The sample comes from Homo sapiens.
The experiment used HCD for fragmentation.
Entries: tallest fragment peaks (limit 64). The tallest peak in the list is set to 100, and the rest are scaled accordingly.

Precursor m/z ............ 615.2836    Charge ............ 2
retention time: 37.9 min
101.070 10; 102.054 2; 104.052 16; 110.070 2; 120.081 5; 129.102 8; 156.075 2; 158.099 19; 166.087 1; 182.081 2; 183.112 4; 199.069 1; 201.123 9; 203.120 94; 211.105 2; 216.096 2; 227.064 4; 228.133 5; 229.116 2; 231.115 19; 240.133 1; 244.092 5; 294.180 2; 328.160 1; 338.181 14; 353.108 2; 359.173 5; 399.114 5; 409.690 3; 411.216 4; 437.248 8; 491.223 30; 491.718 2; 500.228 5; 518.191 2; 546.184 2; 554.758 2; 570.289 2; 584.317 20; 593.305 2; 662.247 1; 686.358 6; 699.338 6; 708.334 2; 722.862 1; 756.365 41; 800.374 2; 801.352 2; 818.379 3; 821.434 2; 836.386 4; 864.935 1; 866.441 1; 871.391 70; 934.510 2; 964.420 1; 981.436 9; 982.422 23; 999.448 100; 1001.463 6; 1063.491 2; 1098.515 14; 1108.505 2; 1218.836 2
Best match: MVQDGDFVRY, probability 99%
Precursor error: -1.6 ppm
Cleavages seen: 9 of 9
From protein: Peptidyl-prolyl cis-trans isomerase FKBP10 (FKBP10, Q96AY3)
Position in protein: 170-179
Species: Homo sapiens
Order not fixed by the main ion series: none
Explained peaks: 101.070 is Q immonium; 104.052 is M immonium; 120.081 is F immonium; 182.081 is y1; 203.120 is a2; 216.096 is int(QD-CO); 228.133 is int(VQ); 231.115 is b2; 244.092 is int(QD); 338.181 is y2; 359.173 is b3; 437.248 is y3; 491.223 is y8-H2O^2; 491.718 is y8-NH3^2; 500.228 is y8^2; 584.317 is y4; 699.338 is y5; 756.365 is y6; 871.391 is y7; 981.436 is y8-H2O; 982.422 is y8-NH3; 999.448 is y8; 1098.515 is y9